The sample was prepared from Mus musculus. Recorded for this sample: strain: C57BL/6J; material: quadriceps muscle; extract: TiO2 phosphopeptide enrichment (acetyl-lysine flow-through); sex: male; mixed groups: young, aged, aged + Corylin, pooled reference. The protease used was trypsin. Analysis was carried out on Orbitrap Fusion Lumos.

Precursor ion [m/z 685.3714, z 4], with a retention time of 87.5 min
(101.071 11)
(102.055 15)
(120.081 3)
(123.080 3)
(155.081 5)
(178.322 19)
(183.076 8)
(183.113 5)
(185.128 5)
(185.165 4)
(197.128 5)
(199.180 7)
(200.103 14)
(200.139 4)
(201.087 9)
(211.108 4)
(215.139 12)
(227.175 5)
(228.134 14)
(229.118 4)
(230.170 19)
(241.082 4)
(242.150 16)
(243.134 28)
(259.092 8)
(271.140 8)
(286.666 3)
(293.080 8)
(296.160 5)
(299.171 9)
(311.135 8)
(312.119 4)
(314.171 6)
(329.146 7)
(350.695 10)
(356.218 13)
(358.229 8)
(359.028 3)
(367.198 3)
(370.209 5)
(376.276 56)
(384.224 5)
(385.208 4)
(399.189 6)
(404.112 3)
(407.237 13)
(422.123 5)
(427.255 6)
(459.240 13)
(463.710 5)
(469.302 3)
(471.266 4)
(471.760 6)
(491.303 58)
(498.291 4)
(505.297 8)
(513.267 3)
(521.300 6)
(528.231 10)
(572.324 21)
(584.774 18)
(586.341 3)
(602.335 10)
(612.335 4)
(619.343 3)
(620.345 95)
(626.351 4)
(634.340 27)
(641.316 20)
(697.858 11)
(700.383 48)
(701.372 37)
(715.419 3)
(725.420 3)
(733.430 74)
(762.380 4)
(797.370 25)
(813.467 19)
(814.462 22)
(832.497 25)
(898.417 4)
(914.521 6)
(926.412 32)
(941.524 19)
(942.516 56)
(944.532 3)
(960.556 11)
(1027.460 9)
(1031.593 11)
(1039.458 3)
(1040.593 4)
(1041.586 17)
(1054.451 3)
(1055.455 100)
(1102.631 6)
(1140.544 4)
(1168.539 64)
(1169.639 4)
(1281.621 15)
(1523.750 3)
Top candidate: [+229.1629]-QFEM[+31.9898]EELILELAAQVLEDK[+229.1629]
Reliability: 0.90
Lower-ranked matches: none in contention
Monoisotopic mass: 2737.4501 Da
Precursor error: +2.3 ppm
Explained intensity: 62%
Bonds covered: 17 of 18
Protein: Calsequestrin-1 (Casq1, O09165)
Peak annotations: 101.071: imm(Q); 102.055: imm(E); 120.081: imm(F); 185.128: int(LA); 199.180: int(LI-28); 200.103: int(AQ); 200.139: int(QV-28); 215.139: int(EL-28); 227.175: int(LI); 228.134: int(QV); 230.170: cleaved tag; 241.082: int(EE-18); 243.134: int(EL); 259.092: int(EE); 271.140: int(AAQ); 293.080: int(EM[+31.9898]); 296.160: int(ELA-18); 299.171: int(AQV); 314.171: int(ELA); 356.218: int(ELI); 358.229: b(1); 370.209: int(AAQV); 376.276: y(1); 384.224: int(LAAQ); 385.208: int(ELAA); 404.112: int(EM[+31.9898]E-18); 422.123: int(EM[+31.9898]E); 427.255: int(LELA); 469.302: int(ELIL); 491.303: y(2); 505.297: b(2); 602.335: y(3)-18; 620.345: y(3); 634.340: b(3); 715.419: y(4)-18; 733.430: y(4); 797.370: b(4); 832.497: y(5); 898.417: a(5); 926.412: b(5); 960.556: y(6); 1027.460: a(6); 1031.593: y(7); 1055.455: b(6); 1102.631: y(8); 1140.544: a(7); 1168.539: b(7); 1281.621: b(8); 1523.750: b(10)